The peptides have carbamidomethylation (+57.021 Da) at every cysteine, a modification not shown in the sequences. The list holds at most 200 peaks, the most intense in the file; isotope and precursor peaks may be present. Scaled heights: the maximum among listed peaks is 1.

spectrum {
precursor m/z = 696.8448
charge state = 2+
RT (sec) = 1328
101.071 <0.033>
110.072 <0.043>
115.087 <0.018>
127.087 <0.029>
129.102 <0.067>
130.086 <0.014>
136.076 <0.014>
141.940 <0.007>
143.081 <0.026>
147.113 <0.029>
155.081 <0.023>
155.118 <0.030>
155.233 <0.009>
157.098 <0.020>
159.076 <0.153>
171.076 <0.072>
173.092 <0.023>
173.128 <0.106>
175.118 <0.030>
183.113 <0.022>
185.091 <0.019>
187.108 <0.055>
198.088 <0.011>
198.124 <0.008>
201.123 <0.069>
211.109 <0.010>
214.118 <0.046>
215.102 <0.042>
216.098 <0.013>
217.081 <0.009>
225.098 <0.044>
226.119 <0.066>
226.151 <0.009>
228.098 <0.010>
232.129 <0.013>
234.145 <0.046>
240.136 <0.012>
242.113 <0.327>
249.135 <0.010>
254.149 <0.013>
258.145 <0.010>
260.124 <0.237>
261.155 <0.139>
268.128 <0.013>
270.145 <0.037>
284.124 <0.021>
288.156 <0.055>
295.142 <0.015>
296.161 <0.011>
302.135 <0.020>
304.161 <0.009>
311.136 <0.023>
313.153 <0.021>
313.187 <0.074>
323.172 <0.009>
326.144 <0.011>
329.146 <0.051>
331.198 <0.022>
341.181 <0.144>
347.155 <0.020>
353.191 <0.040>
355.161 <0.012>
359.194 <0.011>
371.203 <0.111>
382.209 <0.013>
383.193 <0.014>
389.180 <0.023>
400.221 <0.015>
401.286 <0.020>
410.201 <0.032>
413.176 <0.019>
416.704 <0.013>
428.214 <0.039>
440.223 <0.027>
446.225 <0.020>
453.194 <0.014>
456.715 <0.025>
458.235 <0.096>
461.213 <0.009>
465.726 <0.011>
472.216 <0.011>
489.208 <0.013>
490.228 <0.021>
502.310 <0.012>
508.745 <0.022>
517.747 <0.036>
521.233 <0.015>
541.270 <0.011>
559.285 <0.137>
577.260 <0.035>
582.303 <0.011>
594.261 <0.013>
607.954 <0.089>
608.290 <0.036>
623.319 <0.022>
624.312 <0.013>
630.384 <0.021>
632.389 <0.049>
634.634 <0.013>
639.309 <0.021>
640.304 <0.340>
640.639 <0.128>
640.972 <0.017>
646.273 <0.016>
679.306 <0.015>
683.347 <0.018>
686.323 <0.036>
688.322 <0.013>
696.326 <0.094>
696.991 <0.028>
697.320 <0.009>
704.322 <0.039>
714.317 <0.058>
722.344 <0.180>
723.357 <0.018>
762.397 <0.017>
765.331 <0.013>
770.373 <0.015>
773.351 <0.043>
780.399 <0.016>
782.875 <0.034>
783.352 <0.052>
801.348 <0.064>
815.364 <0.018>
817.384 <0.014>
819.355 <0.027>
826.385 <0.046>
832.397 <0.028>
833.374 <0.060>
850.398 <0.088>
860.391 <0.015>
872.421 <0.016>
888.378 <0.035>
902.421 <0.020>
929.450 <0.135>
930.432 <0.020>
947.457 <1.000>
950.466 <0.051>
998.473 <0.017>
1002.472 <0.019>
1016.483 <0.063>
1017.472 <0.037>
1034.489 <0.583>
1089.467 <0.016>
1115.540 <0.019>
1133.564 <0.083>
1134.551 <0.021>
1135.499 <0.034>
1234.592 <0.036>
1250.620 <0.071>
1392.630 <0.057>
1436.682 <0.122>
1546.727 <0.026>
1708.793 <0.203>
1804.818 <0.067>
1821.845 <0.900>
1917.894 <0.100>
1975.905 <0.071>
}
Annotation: 101.071 = imm(Q), 110.072 = imm(H), 129.102 = y1-H2O, 130.086 = y1-NH3, 136.076 = imm(Y), 147.113 = y1, 155.081 = internal AT-H2O, 157.098 = internal SP-CO, 159.076 = b2, 173.092 = internal AT, 173.128 = internal TV-CO, 183.113 = internal TV-H2O, 185.091 = internal SP, 187.108 = internal VS, 198.124 = internal PQ-CO, 201.123 = internal TV, 225.098 = internal SH, 226.119 = internal PQ, 232.129 = a3, 234.145 = y2, 242.113 = b3-H2O, 260.124 = b3, 270.145 = internal TVS-H2O, 288.156 = internal TVS, 295.142 = internal SPQ-H2O, 313.153 = internal SPQ, 326.144 = internal TSH, 331.198 = a4, 341.181 = b4-H2O, 353.191 = y3-H2O, 359.194 = b4, 371.203 = y3, 389.180 = internal PQY, 413.176 = internal TSHS, 416.704 = y7-H2O++, 428.214 = b5-H2O, 440.223 = y4-H2O, 446.225 = b5, 458.235 = y4, 489.208 = internal YTSH, 490.228 = internal PQYT, 508.745 = y9-H2O++, 517.747 = y9++, 541.270 = y5-H2O, 559.285 = y5, 577.260 = internal PQYTS, 688.322 = parent-NH3++, 714.317 = internal PQYTSH, 722.344 = y6, 832.397 = y7-H2O, 833.374 = y7-NH3, 850.398 = y7, 929.450 = y8-H2O, 930.432 = y8-NH3, 947.457 = y8, 1016.483 = y9-H2O, 1017.472 = y9-NH3, 1034.489 = y9, 1115.540 = y10-H2O, 1133.564 = y10
Interpretation: SATVSPQYTSHSK
Confidence: 0.99
Mods: none; Elemental formula: C59H93N17O22; Precursor error: +5.0 ppm; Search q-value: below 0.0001; Protein: Sorbin and SH3 domain containing 1 (Sorbs1, A0A5F8MPJ2); Location: 853-865; Organism: Mus musculus

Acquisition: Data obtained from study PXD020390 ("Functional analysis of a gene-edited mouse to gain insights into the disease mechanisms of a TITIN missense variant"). Taxonomy: Mus musculus. Sample details: material: heart. The proteins had been digested by trypsin. Mass spectrometer used: Q Exactive.